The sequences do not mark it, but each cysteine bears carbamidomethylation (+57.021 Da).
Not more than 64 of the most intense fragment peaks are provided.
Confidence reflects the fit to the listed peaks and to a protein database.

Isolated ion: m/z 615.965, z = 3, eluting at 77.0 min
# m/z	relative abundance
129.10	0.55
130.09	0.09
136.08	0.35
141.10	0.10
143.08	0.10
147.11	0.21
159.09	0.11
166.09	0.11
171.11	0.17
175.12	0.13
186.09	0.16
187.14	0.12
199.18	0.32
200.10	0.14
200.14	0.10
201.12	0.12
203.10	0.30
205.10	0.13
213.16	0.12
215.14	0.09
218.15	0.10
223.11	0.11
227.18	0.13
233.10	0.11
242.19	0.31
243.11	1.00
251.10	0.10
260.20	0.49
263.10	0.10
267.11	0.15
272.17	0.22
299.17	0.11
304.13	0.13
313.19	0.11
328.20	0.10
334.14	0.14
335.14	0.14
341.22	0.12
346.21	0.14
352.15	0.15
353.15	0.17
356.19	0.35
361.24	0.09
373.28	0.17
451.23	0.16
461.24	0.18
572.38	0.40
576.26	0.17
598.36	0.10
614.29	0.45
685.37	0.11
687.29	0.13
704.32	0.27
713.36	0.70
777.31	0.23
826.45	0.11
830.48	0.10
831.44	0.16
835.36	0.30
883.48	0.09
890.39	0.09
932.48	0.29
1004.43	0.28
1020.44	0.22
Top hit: HEIAYVLGQMQDDGAAK [high, 99%]
Modifications: none | From protein: Deoxyhypusine hydroxylase (NEMVEDRAFT_v1g167688, A7S8F4)
Ion assignments: {"147.11": "y1", "218.15": "y2", "346.21": "y4", "461.24": "y5", "576.26": "y6", "704.32": "y7", "835.36": "y8", "1020.44": "y10", "267.11": "b2", "451.23": "b4", "614.29": "b5", "713.36": "b6", "826.45": "b7", "129.10": "y1-H2O", "130.09": "y1-NH3", "200.14": "y2-H2O", "201.12": "y2-NH3", "328.20": "y4-H2O", "687.29": "y7-NH3", "685.37": "a6", "200.10": "int GAA", "299.17": "int LGQ", "136.08": "imm(Y)"}

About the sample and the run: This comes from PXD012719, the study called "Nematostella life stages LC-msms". Sample organism: Nematostella vectensis. Peptides were produced with trypsin as the protease. The measurements used Q Exactive as the mass spectrometer and HCD for fragmentation.